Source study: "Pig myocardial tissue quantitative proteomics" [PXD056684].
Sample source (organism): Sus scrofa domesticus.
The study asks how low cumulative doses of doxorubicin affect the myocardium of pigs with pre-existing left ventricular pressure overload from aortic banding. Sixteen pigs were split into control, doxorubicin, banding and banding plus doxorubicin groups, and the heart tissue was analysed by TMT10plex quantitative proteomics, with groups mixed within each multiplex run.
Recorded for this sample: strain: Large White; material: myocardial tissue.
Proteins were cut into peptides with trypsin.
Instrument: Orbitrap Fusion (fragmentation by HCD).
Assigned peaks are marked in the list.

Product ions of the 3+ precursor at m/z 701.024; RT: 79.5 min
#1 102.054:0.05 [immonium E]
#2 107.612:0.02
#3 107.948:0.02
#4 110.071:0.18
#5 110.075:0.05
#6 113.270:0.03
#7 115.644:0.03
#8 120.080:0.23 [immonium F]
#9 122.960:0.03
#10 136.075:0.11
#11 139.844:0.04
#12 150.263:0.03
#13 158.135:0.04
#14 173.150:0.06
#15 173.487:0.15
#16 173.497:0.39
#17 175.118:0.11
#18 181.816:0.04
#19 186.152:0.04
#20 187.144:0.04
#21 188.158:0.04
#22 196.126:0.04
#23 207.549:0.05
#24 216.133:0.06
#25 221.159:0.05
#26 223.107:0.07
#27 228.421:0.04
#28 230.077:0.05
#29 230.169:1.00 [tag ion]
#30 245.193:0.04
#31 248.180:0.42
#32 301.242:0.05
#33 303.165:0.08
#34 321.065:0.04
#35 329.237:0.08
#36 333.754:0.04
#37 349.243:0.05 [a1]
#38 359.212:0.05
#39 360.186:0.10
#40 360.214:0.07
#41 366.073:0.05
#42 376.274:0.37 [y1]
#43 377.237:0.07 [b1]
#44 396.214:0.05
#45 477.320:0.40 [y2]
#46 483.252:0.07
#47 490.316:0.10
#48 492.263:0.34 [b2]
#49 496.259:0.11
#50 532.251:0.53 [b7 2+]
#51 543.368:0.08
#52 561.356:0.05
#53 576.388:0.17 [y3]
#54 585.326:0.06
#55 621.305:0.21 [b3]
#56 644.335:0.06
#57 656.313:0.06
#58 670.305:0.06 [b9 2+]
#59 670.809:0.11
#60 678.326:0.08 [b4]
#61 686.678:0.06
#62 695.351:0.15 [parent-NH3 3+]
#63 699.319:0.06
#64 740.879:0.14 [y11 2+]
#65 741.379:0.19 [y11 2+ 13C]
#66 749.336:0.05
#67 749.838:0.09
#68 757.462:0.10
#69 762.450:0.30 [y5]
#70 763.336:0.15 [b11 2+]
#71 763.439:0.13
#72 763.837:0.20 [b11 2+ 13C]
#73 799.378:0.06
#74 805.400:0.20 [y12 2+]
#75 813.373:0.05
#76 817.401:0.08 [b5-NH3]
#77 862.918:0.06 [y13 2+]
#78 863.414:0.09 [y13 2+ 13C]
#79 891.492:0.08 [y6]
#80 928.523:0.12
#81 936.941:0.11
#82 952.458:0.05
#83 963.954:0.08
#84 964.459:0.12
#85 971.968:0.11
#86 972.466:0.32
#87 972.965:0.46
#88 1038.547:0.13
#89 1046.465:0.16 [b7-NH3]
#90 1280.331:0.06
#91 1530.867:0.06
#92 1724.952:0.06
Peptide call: [TMT6plex]-FDEGRNDFEGEVTK[TMT6plex] [secure]
Monoisotopic mass: 2100.0529 Da; Backbone bonds with an ion: 10 of 13; Precursor neutral mass: 2100.050 Da; Stretches of unproven order: R5-D7, G10-E11